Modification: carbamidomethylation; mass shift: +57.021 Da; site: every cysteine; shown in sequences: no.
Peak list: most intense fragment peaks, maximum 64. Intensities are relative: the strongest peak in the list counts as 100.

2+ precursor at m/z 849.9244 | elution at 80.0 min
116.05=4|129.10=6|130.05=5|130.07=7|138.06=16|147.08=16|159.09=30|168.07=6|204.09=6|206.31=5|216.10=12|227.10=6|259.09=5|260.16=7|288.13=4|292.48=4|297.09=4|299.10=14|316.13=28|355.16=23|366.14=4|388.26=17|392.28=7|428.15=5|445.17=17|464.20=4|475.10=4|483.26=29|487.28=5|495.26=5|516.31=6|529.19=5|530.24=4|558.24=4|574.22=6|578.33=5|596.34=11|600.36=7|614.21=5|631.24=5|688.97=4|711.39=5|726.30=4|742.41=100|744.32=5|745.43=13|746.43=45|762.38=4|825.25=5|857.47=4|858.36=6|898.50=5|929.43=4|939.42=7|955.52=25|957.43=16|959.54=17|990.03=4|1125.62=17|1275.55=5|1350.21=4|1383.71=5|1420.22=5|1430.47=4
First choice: WEEEGLGGVPEQKLQ (firm, 99%)
Precursor error: +4.8 ppm; From protein: High affinity nerve growth factor receptor (NTRK1, P04629); Measured neutral mass: 1697.834 Da
Peak annotations: 742.41 (y6), 159.09 (Imm-W), 483.26 (internal PEQK), 316.13 (b2), 955.52 (y9), 355.16 (internal PEQ), 1125.62 (y11), 388.26 (y3), 445.17 (b3), 147.08 (y1), 957.43 (b9), 596.34 (internal PEQKL), 939.42 (b9-H2O), 260.16 (y2), 516.31 (y4), 858.36 (b8), 574.22 (b4), 227.10 (internal PE), 744.32 (b6), 259.09 (internal EE), 130.05 (y1-NH3), 898.50 (y8), 631.24 (b5), 1383.71 (y13), 288.13 (a2), 726.30 (b6-H2O), 929.43 (a9)

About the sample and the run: The sample was prepared from Homo sapiens. Recorded for this sample: strain: SH-SY5Y; material: cells; genotype: tetracycline-inducible TrkA expression, induced; treatment: NGF, unstimulated control (SILAC mix); method: Q Exactive, triple SILAC labelling; extract: TrkA interactome pull-down; silac time points: 0, 5, 10 min. Note that fragmentation was by HCD.